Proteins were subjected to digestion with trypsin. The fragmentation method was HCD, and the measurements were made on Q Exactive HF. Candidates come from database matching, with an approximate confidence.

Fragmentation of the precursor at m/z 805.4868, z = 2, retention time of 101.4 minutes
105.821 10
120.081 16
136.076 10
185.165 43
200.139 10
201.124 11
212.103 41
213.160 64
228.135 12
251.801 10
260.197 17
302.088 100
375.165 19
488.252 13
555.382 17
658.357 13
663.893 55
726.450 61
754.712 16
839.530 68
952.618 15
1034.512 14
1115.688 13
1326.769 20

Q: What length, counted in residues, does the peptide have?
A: 15 residues long.

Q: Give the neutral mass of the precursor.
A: 1608.959 Da, i.e. (m/z − 1.00728) × 2.

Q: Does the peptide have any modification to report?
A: Nope.

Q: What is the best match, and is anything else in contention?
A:
* VLAPNYLLGNPVVLK (almost certain, 99%)

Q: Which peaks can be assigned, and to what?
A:
839.530,y8
213.160,b2
726.450,y7
663.893,y12^2+
185.165,a2
212.103,internal-PN
1326.769,y12
375.165,internal-PNY
555.382,y5
260.197,y2
952.618,y9
658.357,b6
1115.688,y10
488.252,internal-PNYL
136.076,immonium Y

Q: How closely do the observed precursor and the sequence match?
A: A theoretical m/z of 805.4874 puts the error at -0.8 ppm.

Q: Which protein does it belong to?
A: Succinate-semialdehyde dehydrogenase (BSQ49_08910, A0A3S6QQH9, Liquorilactobacillus hordei), residues 141 to 155.

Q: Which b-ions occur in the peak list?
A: b2 and b6.